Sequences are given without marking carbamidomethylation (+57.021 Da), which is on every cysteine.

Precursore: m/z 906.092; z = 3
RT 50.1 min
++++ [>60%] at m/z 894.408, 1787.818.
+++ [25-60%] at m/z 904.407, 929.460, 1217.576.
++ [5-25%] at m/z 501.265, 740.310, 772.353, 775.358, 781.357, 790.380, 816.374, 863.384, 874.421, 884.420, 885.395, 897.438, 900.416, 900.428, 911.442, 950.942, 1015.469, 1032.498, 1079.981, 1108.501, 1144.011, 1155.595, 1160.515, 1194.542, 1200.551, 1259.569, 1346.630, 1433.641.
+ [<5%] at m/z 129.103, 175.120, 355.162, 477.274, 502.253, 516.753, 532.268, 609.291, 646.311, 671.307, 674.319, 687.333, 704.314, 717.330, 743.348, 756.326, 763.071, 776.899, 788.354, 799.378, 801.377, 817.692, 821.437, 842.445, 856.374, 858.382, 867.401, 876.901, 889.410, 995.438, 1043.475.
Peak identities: 175.120 -> y1+, 532.268 -> y4+, 646.311 -> y5+, 775.358 -> y6+, 904.407 -> y7+, 1032.498 -> y8+, 516.753 -> y8++, 1217.576 -> y10+, 609.291 -> y10++, 1346.630 -> y11+, 1433.641 -> y12+, 717.330 -> y12++, 781.357 -> y13++, 1787.818 -> y15+, 894.408 -> y15++, 950.942 -> y16++, 1015.469 -> y17++, 1079.981 -> y18++, 1108.501 -> y19++, 1144.011 -> y20++, 1194.542 -> y21++, 501.265 -> b5+, 687.333 -> b7+, 816.374 -> b8+, 929.460 -> b9+, 1200.551 -> y10-NH3+, 772.353 -> y13-H2O++, 885.395 -> y15-H2O++, 911.442 -> b9-H2O+, 900.416 -> parent-NH3+++, 355.162 -> int PEQ
First choice: KAETAGEEIPEQSEGQKEENLEDR
Reliability: confident
Chemical formula: C110H178N32O48
Theoretical neutral mass: 2715.2471 Da
Intensity explained: 77%
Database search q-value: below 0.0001
Protein match: MIF4G-like type 2 domain-containing protein (TGRH88_063360, A0A7J6JV39)
Species: Toxoplasma gondii
Precursor neutral mass: 2715.254 Da
Order not shown by the fragments: K1-E3, P10-E11, G15-Q16, L21-D23

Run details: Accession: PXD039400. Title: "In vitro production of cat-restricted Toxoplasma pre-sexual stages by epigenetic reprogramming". Species listed for the study: Homo sapiens and Toxoplasma gondii RH. Sample conditions: strain: RH AP2XII-1 mAID / AP2XI-2 mAID; material: infected human foreskin fibroblast cells; genotype: AP2XII-1 and AP2XI-2 conditional double knockdown (auxin-inducible degron); treatment: indole-3-acetic acid (AP2 depletion); time: 48 h; medium: DMEM with 10% fetal bovine serum. Proteins were subjected to digestion with trypsin. Acquisition instrument: Q Exactive HF.